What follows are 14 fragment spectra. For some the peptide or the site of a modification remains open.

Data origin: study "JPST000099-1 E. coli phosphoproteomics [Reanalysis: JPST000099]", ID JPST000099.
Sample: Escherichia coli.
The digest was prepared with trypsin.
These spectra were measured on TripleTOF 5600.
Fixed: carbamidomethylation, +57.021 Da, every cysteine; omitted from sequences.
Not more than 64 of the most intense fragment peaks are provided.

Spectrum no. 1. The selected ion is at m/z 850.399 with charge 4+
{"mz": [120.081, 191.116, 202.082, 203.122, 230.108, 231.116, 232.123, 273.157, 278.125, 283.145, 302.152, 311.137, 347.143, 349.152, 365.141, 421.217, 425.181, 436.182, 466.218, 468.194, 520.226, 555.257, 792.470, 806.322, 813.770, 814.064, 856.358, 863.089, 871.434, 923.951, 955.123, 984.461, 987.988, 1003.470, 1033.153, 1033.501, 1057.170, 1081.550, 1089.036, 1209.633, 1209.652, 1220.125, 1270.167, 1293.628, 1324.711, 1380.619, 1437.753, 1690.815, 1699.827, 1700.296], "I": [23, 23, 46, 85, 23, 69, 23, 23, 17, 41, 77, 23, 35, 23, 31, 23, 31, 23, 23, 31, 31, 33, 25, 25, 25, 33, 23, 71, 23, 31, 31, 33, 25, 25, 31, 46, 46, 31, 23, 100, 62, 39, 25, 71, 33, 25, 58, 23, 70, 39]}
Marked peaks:
- y10, 1209.633
- a2, 203.122
- b3, 302.152
- y22++, 1293.628
- b2, 231.116
- y12, 1437.753
- internal NYF, 425.181
- y16++, 923.951
- y24+++, 955.123
- y26+++, 1033.153
- y6, 792.470
- y17++, 987.988
- imm F, 120.081
- internal FSN, 349.152
- y19++, 1089.036
Peptide: MVAFSNYFFDTTQGHSQIN(+0.98)GCTVRNVYIK (confidence 85%)

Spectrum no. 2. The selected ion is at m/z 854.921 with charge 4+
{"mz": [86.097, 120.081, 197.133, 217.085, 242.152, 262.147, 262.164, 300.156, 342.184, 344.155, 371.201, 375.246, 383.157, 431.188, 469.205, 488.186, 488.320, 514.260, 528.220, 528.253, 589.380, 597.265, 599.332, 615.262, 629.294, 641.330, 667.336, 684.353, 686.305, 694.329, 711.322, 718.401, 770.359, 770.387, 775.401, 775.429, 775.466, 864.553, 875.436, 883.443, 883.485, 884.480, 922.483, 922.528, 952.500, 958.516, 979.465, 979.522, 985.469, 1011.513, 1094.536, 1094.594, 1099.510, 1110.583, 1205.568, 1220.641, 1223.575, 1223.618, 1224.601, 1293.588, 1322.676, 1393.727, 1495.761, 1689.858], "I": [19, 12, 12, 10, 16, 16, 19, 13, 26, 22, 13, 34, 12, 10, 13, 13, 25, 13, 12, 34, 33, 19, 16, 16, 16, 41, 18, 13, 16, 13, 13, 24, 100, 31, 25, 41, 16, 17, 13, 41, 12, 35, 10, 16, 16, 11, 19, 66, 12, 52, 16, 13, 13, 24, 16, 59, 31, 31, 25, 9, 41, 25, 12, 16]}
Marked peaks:
- b7, 770.359
- y9, 979.522
- b9, 1011.513
- b6, 641.330
- y12, 1322.676
- y7, 775.429
- b8, 883.443
- y11, 1223.575
- b3, 342.184
- y4, 488.320
- y6, 718.401
- b10, 1110.583
- imm L/I, 86.097
- y10, 1094.536
- y2, 262.147
- y11-H2O, 1205.568
- internal GEL, 300.156
- imm F, 120.081
- y8, 922.483
Peptide: (+28.03)-NAQGELEIQVGDEVDVALDAVEDGFGETLLSR (confidence 40%)

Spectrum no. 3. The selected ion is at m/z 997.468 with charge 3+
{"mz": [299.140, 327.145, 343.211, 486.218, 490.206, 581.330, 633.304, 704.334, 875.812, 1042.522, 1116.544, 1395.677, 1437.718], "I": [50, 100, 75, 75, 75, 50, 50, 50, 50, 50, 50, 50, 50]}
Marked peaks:
- y3, 343.211
- b4, 486.218
- b6, 704.334
- b5, 633.304
- y9, 1042.522
- y12, 1437.718
Peptide: (+28.03)-DLNDFATVNATYEAFFTEHNATFPAR (confidence 40%)

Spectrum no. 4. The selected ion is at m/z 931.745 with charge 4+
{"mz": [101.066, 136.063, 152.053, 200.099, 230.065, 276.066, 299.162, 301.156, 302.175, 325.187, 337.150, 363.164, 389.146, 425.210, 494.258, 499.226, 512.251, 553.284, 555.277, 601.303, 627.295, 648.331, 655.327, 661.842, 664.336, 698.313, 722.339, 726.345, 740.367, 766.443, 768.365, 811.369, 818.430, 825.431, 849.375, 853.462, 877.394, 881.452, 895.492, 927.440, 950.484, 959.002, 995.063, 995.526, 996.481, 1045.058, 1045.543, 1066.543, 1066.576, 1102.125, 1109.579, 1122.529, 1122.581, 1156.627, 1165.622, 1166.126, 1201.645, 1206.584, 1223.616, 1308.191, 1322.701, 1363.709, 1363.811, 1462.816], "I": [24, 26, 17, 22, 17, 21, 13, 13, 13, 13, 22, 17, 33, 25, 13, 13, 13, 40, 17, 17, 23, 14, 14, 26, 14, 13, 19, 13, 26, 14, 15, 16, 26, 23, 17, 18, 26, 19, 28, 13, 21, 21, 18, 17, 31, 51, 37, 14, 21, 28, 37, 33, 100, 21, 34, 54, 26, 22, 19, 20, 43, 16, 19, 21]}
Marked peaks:
- y11, 1122.581
- y21++ isotope, 1166.126
- y19++, 1045.058
- b13, 1322.701
- b6, 553.284
- b11, 1109.579
- y21++, 1165.622
- b10, 996.481
- b5, 425.210
- y8, 825.431
- b4-NH3, 337.150
- b12-NH3, 1206.584
- y17-NH3++, 950.484
- y17++, 959.002
- y21-H2O++, 1156.627
- y14, 1462.816
- b12, 1223.616
- y13, 1363.709
- b8, 768.365
- internal PAQQS, 512.251
- internal TAQ, 301.156
Peptide: AGQPAQQSDLINVAQLTAQYYVLKPEAGNAEHAVK picked at isotope +1 (confidence 50%); or AGQPAQQSDLINVAQ(+0.98)LTAQYYVLKPEAGNAEHAVK (confidence 30%); or AGQPAQQSDLINVAQLTAQ(+0.98)YYVLKPEAGNAEHAVK (confidence 5%)

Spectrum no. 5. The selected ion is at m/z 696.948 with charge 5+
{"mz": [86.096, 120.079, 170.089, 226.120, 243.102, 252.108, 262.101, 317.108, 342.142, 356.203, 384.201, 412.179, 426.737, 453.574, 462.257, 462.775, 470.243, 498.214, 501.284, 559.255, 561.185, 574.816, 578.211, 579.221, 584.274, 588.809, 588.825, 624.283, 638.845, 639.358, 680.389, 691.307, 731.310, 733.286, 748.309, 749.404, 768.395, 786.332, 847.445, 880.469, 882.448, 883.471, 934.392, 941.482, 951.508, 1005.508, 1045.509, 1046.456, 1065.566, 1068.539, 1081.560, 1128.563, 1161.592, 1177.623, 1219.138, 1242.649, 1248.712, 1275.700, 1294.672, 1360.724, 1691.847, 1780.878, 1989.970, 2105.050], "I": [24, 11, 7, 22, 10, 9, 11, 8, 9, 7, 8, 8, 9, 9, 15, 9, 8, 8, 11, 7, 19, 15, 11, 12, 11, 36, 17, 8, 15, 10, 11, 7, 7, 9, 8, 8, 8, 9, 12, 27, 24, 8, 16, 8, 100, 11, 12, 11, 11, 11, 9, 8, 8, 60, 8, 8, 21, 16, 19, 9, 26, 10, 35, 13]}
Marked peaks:
- b10, 951.508
- b12++, 588.809
- b21-H2O, 1989.970
- b9, 880.469
- b17, 1691.847
- imm L/I, 86.096
- y6-NH3, 561.185
- b13, 1275.700
- y11, 1046.456
- y2, 262.101
- y6, 578.211
- y8, 748.309
- internal SDN, 317.108
- internal RAAG, 356.203
Peptide: RRAAGEAPAAPQVTAEDASASLAELLNAGLGGSDNE picked at isotope +1 (confidence 85%)

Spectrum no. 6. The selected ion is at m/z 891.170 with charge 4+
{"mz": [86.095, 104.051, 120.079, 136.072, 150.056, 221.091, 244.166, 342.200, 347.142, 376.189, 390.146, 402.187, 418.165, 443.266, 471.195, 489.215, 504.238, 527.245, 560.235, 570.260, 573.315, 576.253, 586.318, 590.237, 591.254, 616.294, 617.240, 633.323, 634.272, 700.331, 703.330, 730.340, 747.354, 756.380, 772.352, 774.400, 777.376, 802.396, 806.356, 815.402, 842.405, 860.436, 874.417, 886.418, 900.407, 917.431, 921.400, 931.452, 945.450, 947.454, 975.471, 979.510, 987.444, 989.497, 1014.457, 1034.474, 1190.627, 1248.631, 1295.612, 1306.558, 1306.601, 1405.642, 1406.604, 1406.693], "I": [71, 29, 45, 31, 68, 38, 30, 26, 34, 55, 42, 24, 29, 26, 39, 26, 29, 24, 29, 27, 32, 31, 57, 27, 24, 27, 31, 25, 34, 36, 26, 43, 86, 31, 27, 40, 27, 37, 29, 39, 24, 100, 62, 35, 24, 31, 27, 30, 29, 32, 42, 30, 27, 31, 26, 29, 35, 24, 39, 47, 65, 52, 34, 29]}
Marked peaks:
- b8, 860.436
- b7, 747.354
- imm L/I, 86.095
- y1, 150.056
- internal FID, 376.189
- b13, 1405.642
- b12, 1306.558
- imm F, 120.079
- b7-NH3, 730.340
- b9, 975.471
- b4, 390.146
- y2, 221.091
- internal QSM, 347.142
- b6, 634.272
- b6-NH3, 617.240
- imm M, 104.051
Peptide: SGMNPFLLDSEDVFIDLLTDSGTGAVTQSMQAAM (confidence 90%)

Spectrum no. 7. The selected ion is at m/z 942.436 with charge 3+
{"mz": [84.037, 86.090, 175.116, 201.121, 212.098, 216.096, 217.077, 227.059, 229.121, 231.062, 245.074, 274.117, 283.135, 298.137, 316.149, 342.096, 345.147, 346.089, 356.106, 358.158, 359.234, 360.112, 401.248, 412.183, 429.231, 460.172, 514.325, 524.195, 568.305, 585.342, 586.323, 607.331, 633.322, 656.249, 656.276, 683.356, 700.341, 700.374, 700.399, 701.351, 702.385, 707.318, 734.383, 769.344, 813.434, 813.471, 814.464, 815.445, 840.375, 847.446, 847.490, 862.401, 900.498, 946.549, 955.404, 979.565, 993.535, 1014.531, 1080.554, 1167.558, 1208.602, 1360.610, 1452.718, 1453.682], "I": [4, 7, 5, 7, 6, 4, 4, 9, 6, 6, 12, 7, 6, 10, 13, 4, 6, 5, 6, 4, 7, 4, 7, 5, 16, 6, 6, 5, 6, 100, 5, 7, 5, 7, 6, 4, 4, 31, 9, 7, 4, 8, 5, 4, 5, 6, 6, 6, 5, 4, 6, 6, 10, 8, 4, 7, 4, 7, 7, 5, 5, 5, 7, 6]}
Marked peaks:
- y14-NH3++, 707.318
- b2, 201.121
- b8++, 412.183
- y26-H2O++, 1360.610
- y9, 955.404
- y7, 769.344
Peptide: SLEANNGHDGTWIAHPGLADTAM(+15.99)AVFN (confidence 35%); or VLSCGNGGSHCDAMHFAEELTGRYR picked at isotope +1 (confidence 20%)

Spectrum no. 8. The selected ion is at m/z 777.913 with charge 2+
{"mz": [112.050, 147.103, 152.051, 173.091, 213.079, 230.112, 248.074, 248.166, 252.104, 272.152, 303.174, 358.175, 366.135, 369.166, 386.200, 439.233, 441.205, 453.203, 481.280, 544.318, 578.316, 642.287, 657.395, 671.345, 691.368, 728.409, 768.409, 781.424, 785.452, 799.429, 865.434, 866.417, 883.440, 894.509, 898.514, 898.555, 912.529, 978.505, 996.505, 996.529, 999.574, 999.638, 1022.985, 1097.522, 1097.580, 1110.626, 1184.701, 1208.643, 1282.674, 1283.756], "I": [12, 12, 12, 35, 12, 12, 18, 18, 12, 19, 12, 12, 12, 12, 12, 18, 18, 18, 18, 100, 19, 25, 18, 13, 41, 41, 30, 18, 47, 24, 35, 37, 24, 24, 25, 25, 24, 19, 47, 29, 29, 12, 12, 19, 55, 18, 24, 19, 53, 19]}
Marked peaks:
- y6-H3PO4, 544.318
- y10, 1097.580
- y12, 1282.674
- y8-H3PO4, 785.452
- y9, 996.505
- y13++, 691.368
- precursor-H3PO4++, 728.409
- y8-NH3, 866.417
- b2, 173.091
- y8-H2O, 865.434
- precursor-H2O++, 768.409
- y10-H3PO4, 999.574
- y9-H3PO4, 898.555
- y6, 642.287
- b9-H2O, 894.509
- b8, 799.429
- y8, 883.440
- b9, 912.529
- y13-H3PO4, 1283.756
- y9-H2O, 978.505
- b13-H3PO4, 1208.643
- y2, 248.166
- b5-H2O, 439.233
- y7-H3PO4, 657.395
- b8-H2O, 781.424
Peptide: TAVGQTIQIGS(+79.97)GITK picked at isotope +1 (confidence 60%); or TAVGQTIQIGSGIT(+79.97)K picked at isotope +1 (confidence 25%)

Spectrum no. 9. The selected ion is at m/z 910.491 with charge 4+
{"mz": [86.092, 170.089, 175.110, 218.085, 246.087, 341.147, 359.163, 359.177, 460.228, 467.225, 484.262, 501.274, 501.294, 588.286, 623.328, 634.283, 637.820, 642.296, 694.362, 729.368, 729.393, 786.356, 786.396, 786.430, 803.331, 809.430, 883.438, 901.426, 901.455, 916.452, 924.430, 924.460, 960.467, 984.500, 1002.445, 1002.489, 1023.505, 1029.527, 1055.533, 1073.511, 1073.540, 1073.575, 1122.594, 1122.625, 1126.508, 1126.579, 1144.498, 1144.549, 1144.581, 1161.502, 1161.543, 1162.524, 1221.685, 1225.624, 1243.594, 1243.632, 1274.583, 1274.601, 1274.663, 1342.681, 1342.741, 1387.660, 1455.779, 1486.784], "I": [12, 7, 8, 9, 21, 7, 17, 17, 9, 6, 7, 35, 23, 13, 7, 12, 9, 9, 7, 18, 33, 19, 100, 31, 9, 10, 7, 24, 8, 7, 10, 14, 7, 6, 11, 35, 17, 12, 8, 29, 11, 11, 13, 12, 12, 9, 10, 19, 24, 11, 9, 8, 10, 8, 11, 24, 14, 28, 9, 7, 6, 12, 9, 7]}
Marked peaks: -
Peptide: unassigned

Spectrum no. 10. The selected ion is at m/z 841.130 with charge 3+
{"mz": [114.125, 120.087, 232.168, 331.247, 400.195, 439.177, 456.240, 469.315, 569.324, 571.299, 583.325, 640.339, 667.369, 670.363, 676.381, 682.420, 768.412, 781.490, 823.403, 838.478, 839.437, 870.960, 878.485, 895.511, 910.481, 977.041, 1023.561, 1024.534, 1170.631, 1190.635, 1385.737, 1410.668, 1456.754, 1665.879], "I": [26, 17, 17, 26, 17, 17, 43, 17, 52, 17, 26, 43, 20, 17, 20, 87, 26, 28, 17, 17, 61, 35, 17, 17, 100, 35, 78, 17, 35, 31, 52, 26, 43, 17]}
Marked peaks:
- y9, 910.481
- b6, 682.420
- y10, 1023.561
- y8, 839.437
- y13, 1385.737
- b5, 569.324
- b4, 456.240
- y6, 640.339
- y14, 1456.754
- y18++, 870.960
- y20++, 977.041
- y11, 1170.631
- y24++, 1190.635
- b7, 781.490
- y5, 583.325
- y7, 768.412
- b9, 895.511
- y2, 232.168
- b9-NH3, 878.485
- y17-H2O, 1665.879
Peptide: (+28.03)-IADQLIVGGGIANTFIAAQGHDVGK(+28.03) (confidence 90%)

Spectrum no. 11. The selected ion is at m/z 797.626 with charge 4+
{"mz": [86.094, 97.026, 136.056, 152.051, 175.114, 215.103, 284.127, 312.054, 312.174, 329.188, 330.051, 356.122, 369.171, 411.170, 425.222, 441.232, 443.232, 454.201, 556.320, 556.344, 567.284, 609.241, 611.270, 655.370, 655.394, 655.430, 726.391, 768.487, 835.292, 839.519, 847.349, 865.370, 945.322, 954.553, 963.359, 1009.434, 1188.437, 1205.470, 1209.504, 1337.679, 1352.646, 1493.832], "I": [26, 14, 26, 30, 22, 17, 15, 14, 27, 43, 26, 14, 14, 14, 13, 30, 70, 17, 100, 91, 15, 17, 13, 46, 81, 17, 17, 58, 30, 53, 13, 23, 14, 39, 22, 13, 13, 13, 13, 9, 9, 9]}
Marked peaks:
- y5, 556.320
- y6, 655.394
- y4, 443.232
- y7, 768.487
- y8, 839.519
- y3, 329.188
- y9, 954.553
- b6, 835.292
- y3-NH3, 312.174
- imm L/I, 86.094
- b7-H3PO4, 865.370
- b7, 963.359
- internal VD, 215.103
- b5-H3PO4, 609.241
- b7-H2O, 945.322
- b9-NH3, 1188.437
- b9, 1205.470
- b21++, 1209.504
- b10-H3PO4++, 611.270
- y14, 1493.832
Peptide: S(+79.97)HWSEQQQNNDNGSPTLEVDALVLNPGR picked at isotope +2 (confidence 45%); or SHWS(+79.97)EQQQNNDNGSPTLEVDALVLNPGR picked at isotope +2 (confidence 30%); or SHWS(+79.97)EQQQNNDN(+0.98)GSPTLEVDALVLNPGR picked at isotope +1 (confidence 10%)

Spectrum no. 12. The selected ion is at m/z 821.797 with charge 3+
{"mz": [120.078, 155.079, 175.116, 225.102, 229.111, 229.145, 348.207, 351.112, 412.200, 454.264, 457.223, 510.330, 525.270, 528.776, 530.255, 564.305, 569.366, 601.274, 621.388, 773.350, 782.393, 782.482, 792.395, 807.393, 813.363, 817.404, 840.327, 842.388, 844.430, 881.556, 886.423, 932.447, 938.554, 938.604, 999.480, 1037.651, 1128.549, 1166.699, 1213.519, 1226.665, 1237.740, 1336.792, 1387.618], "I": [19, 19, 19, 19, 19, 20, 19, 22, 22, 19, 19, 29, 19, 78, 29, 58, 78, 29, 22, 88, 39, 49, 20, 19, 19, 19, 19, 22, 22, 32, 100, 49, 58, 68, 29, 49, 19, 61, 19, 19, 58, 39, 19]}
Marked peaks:
- b8, 886.423
- b7, 773.350
- y5, 569.366
- y11, 1166.699
- y12, 1237.740
- y7, 782.482
- y10, 1037.651
- y13, 1336.792
- y8, 881.556
- b4, 530.255
- y1, 175.116
- b12, 1226.665
Peptide: (+28.03)-CDLIADGIIGAVAEVGVNVPVVVR (confidence 40%)

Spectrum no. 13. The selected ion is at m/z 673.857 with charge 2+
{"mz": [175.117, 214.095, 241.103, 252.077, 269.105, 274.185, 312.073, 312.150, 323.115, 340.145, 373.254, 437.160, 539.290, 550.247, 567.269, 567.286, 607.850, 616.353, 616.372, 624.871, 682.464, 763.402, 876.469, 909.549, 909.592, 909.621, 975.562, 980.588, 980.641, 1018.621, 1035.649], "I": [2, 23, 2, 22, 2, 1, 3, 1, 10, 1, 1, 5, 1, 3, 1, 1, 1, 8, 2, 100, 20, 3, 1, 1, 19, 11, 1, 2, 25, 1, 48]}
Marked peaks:
- y5, 616.353
- y1, 175.117
- y3, 373.254
- y2, 274.185
Peptide: (+28.03)-MMIPMVNEVVR (confidence 40%)

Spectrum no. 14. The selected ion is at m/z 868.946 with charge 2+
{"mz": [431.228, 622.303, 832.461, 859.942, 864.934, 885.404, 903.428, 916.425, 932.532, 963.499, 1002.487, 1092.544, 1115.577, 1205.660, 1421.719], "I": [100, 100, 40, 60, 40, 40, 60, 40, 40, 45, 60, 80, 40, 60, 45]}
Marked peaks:
- y6, 622.303
- y10, 1092.544
- precursor-H2O++, 859.942
- b8, 903.428
- b9, 1002.487
- y9, 963.499
- y13, 1421.719
- b8-H2O, 885.404
- b10, 1115.577
Peptide: (+28.03)-SLSDTLEEVLSSSGEK(+28.03) (confidence 40%)